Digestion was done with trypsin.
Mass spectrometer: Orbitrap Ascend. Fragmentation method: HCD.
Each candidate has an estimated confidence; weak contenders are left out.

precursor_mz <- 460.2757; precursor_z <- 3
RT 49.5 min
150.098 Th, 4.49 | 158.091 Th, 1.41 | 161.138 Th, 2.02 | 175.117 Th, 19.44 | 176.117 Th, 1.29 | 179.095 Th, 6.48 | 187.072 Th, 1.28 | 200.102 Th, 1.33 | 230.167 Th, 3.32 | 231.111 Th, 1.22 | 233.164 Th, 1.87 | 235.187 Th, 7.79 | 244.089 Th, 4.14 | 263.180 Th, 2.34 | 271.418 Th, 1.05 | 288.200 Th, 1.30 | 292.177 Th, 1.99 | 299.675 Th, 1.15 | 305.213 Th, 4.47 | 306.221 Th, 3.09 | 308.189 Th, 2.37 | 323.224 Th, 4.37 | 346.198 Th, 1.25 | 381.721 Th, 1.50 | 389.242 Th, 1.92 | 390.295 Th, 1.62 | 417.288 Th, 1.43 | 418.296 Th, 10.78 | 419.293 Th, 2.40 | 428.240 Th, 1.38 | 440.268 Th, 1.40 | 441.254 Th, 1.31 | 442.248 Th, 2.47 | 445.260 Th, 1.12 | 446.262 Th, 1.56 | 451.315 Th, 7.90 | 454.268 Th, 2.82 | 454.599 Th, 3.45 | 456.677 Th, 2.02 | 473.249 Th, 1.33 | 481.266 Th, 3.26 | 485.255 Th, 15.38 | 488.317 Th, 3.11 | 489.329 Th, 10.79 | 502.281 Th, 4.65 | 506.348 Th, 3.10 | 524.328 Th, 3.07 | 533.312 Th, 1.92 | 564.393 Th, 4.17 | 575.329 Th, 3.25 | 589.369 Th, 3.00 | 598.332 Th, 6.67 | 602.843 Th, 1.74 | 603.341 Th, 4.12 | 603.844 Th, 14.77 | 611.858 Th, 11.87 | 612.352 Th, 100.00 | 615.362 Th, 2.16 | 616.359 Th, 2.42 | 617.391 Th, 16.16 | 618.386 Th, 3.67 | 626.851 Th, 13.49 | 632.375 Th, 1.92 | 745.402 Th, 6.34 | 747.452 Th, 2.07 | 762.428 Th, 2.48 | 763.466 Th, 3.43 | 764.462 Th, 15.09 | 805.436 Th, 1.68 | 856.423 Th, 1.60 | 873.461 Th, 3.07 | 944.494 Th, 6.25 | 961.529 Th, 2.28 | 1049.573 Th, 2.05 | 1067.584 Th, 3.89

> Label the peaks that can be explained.
175.117 -> y1, 445.260 -> y3, 502.281 -> y4, 615.362 -> y5, 308.189 -> y5²⁺, 762.428 -> y6, 381.721 -> y6²⁺, 961.529 -> y8, 481.266 -> y8²⁺, 418.296 -> b1, 489.329 -> b2, 617.391 -> b3, 764.462 -> b4, 158.091 -> y1-NH3, 428.240 -> y3-NH3, 485.255 -> y4-NH3, 598.332 -> y5-NH3, 299.675 -> y5-NH3²⁺, 745.402 -> y6-NH3, 873.461 -> y7-NH3, 944.494 -> y8-NH3, 390.295 -> a1, 454.268 -> precursor-H2O³⁺, 454.599 -> precursor-NH3³⁺, 441.254 -> int IGNR, 305.213 -> cleaved tag

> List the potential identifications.
(tmtpro)-LAQFIGNRR (confidence 99%)

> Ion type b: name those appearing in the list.
b1, b2, b3 and b4.